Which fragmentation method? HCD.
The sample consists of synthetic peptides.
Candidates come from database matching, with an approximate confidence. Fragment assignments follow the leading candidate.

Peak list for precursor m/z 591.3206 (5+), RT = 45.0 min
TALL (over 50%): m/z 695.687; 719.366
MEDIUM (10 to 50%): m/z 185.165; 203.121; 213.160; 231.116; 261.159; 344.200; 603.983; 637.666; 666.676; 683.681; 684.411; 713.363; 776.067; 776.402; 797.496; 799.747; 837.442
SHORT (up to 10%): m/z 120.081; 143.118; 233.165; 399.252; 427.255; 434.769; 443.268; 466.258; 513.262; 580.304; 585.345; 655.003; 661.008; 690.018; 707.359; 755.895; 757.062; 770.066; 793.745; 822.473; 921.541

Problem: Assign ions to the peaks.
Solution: y19 3+ at 695.687; y20 3+ at 719.366; y18 3+ at 666.676; a2 at 185.165; b7 at 684.411; b2 at 213.160; y17 3+ at 637.666; y22 3+ iso1 at 776.402; y16 3+ at 603.983; y22 3+ at 776.067; b3 at 344.200; y23 3+ at 799.747; int. MV-CO at 203.121; int. MV at 231.116; y24 3+ at 837.442; b8 at 797.496; y15 3+ at 580.304; y8 2+ at 466.258; y21 3+ at 757.062; b4 at 443.268; b23 3+ at 793.745; y13 2+ at 755.895

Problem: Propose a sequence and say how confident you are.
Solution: VLMVLAGLASSTADIQHNTVHYGSALKR (almost certain, 99%)

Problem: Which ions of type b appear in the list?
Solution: b2, b3, b4, b7, b8 and b23.

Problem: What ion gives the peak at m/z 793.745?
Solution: m/z: 793.745 | Ion: b23 3+ | Description: the first 23 residues (VLMVLAGLASSTADIQHNTVHYG), charge 3+

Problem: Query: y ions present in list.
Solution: y8, y13, y15, y16, y17, y18, y19, y20, y21, y22, y23 and y24.

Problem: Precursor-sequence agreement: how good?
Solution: The error is +0.5 ppm relative to the theoretical m/z of 591.3203.